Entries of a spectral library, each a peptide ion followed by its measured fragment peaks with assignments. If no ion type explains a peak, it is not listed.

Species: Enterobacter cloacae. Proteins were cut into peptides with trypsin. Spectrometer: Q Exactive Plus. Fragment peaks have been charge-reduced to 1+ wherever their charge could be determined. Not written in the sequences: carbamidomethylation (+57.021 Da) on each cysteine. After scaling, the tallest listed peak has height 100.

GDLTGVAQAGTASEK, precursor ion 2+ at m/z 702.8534
101.072	5	Imm-Q
129.103	9	y1-H2O
147.113	6	y1
159.078	3	internal TG
187.145	4	internal LT-CO
212.104	4	internal AGT-H2O
215.140	9	internal LT
230.115	12	internal AGT
258.146	9	a3
286.140	13	b3
363.188	9	y3
369.179	8	b4-H2O
387.189	13	b4
416.214	5	y4-H2O
426.199	6	b5-H2O
434.225	7	y4
444.208	5	b5
515.284	7	a6
525.269	11	b6-H2O
543.277	9	b6
560.286	4	y12 2+
592.296	27	y6
663.331	40	y7
694.344	6	precursor-NH3 2+
742.370	11	b8
774.365	15	y8-NH3
791.387	59	y8
862.428	100	y9
961.497	14	y10
1018.520	60	y11
1119.564	21	y12
Est. probability: 99%